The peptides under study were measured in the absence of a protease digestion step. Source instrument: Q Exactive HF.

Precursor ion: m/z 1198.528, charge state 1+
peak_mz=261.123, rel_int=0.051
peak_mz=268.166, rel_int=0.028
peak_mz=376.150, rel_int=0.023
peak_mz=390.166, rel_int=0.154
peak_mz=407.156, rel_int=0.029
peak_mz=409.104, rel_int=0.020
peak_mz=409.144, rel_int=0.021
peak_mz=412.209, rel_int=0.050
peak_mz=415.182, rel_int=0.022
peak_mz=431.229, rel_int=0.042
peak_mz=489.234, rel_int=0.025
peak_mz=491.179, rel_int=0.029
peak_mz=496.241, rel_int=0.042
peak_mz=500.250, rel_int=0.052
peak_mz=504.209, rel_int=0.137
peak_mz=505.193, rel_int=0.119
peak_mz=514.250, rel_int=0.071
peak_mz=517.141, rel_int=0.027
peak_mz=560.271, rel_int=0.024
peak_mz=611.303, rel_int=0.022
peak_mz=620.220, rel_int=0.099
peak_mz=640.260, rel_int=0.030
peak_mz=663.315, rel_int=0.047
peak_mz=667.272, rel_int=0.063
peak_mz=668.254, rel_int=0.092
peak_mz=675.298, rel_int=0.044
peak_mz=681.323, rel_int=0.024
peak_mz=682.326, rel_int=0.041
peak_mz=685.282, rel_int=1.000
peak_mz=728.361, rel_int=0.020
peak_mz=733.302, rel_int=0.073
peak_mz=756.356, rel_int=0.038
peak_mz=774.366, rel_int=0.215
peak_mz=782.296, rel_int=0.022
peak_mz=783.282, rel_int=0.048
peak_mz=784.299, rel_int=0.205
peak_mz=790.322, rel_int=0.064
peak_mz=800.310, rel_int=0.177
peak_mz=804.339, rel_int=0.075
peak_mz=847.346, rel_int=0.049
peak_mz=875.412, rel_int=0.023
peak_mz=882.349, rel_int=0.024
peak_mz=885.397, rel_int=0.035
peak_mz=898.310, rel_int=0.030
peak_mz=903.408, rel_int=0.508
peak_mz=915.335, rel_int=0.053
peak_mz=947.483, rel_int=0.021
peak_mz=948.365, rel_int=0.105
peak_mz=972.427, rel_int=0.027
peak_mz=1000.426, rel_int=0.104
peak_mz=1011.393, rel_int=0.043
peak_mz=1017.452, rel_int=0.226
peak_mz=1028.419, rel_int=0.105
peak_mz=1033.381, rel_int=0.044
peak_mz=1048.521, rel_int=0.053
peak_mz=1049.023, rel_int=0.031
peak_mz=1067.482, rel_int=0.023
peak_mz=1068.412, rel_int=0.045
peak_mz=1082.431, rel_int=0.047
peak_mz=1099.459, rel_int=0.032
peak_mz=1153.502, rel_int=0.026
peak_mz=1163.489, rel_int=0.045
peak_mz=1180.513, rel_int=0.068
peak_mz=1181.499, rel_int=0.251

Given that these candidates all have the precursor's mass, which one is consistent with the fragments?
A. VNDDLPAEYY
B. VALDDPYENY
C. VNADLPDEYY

Choice B (VALDDPYENY).

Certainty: almost certain, 99%
Fragment assignments: [(261.123, "int(PY)"), (376.150, "int(DPY)"), (390.166, "int(PYE)"), (407.156, "y3-H2O"), (415.182, "int(ALDD)"), (491.179, "int(DDPY)"), (496.241, "b5-H2O"), (504.209, "int(PYEN)"), (505.193, "int(DPYE)"), (514.250, "b5"), (611.303, "b6"), (667.272, "y5-H2O"), (668.254, "y5-NH3"), (685.282, "y5"), (756.356, "b7-H2O"), (774.366, "b7"), (782.296, "y6-H2O"), (783.282, "y6-NH3"), (800.310, "y6"), (875.412, "a8"), (885.397, "b8-H2O"), (898.310, "y7-NH3"), (903.408, "b8"), (915.335, "y7"), (1000.426, "b9-NH3"), (1011.393, "y8-NH3"), (1017.452, "b9"), (1028.419, "y8"), (1082.431, "y9-NH3"), (1099.459, "y9"), (1180.513, "precursor-H2O"), (1181.499, "precursor-NH3")]